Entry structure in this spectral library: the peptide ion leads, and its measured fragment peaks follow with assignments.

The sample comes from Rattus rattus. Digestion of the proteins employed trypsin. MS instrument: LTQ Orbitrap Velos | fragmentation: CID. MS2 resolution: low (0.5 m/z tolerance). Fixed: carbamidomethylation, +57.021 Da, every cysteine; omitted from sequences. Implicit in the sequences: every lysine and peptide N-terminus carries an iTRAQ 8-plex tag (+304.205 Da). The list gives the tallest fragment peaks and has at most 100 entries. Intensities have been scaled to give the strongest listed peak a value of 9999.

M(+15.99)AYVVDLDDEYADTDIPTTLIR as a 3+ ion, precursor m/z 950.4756
288.3 <664> = y2
290.2 <502>
376.5 <1114>
403.4 <695>
451.4 <897>
452.3 <976> = b1
468.4 <648>
498.0 <550>
502.4 <2126> = y4
520.2 <432>
523.3 <1147> = b2
526.3 <556>
534.1 <680>
544.3 <779>
560.8 <1014>
589.4 <519>
592.4 <556>
664.5 <669>
665.6 <448>
680.5 <782>
682.6 <729> = y6-H2O
683.5 <813> = y6-NH3
686.3 <795> = b3
687.4 <1113>
700.5 <9999> = y6
701.7 <2325> = y6 M+1
702.6 <861>
705.2 <529>
723.6 <933>
757.5 <606>
766.4 <905>
785.4 <1136> = b4
786.7 <600>
795.7 <734>
804.6 <488>
813.7 <2154> = y7
814.7 <2815>
818.4 <1143>
821.5 <1288>
850.5 <735>
869.4 <1875> = y15(2+)
884.8 <1938> = b5
885.6 <1586>
886.7 <545>
906.6 <444>
908.4 <886>
921.6 <555>
961.5 <479> = b14(2+)
971.4 <835>
992.7 <944>
995.7 <487>
999.6 <611> = b6
1000.5 <718>
1010.1 <648> = b15-H2O(2+)
1019.6 <1929>
1020.6 <834>
1024.7 <1653>
1075.7 <4101> = b16(2+)
1080.6 <837>
1081.6 <596>
1084.9 <611>
1100.6 <646>
1112.5 <857> = b7
1113.9 <581>
1120.4 <521>
1126.7 <2207> = y10-H2O
1127.6 <2573> = y10-NH3
1128.8 <655> = y10-NH3 M+1
1144.6 <1555> = y10
1145.7 <1089> = y10 M+1
1168.4 <1113>
1196.8 <486>
1197.6 <900>
1199.7 <1665> = y21(2+) or a8
1217.4 <742>
1224.1 <742>
1233.4 <538>
1240.2 <486>
1252.5 <703>
1263.4 <948>
1273.2 <2107>
1274.8 <518>
1305.6 <1105>
1319.7 <700>
1338.8 <3418>
1351.6 <961>
1360.9 <657>
1465.9 <648>
1471.8 <1993> = b10
1472.7 <943> = b10 M+1
1490.8 <784> = y13-NH3
1568.4 <1387>
1580.9 <705>
1602.9 <1931>
1611.7 <871>
1618.0 <911>
1698.9 <548>
1699.8 <685>
1706.8 <989>
1736.7 <812>
Confidence: 0.99

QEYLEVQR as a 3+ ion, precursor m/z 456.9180
136.1 <1092> = imm(Y)
143.1 <108>
145.2 <133>
153.1 <619>
175.1 <718> = y1
183.1 <116>
201.2 <302>
203.2 <181>
215.2 <154>
217.1 <705>
219.2 <161>
241.1 <108>
243.2 <428>
248.6 <129>
249.3 <164>
257.4 <189>
258.2 <118>
265.2 <123>
266.3 <304> = y4(2+)
267.4 <115>
277.2 <159>
281.8 <948> = b2(2+)
286.3 <244>
293.2 <187>
303.3 <1909> = y2
304.3 <218>
305.3 <411>
313.8 <213>
322.8 <1597> = y5(2+)
339.2 <257>
340.3 <347>
342.4 <122>
349.3 <1460>
354.2 <217>
354.9 <118>
363.3 <4646> = b3(2+)
385.3 <176>
386.5 <104>
388.4 <170>
395.2 <116>
396.0 <165>
402.3 <4558> = y3
403.3 <718> = y3 M+1
404.4 <1727> = y6(2+)
405.6 <480>
406.3 <375>
410.6 <135>
411.3 <124>
419.9 <4379> = b4(2+)
421.1 <206>
432.3 <142>
433.3 <2751> = b1
434.3 <186> = b1 M+1
459.7 <106>
466.6 <181>
469.0 <505> = y7(2+)
470.2 <115>
475.4 <118>
484.4 <2097> = b5(2+)
513.3 <314> = y4-H2O
514.4 <551>
515.3 <108>
517.2 <267>
518.3 <130>
523.8 <102>
525.0 <119>
531.3 <9999> = y4
532.3 <2407> = y4 M+1
533.6 <1108> = b6(2+)
534.3 <637>
535.2 <256>
544.4 <105>
561.3 <439>
562.3 <7201> = b2
563.3 <934> = b2 M+1
571.2 <184>
576.0 <148>
598.0 <397> = b7(2+)
616.3 <150>
626.4 <207> = y5-H2O
627.4 <249> = y5-NH3
644.4 <5390> = y5
645.4 <1902> = y5 M+1
663.3 <145>
707.4 <166>
708.4 <190>
724.7 <392>
725.4 <5258> = b3
726.4 <1340> = b3 M+1
807.5 <825> = y6
808.5 <334> = y6 M+1
838.5 <793> = b4
839.6 <297> = b4 M+1
918.5 <101>
936.6 <607> = y7
937.5 <252> = y7 M+1
967.5 <829> = b5
968.5 <366> = b5 M+1
Confidence: 0.99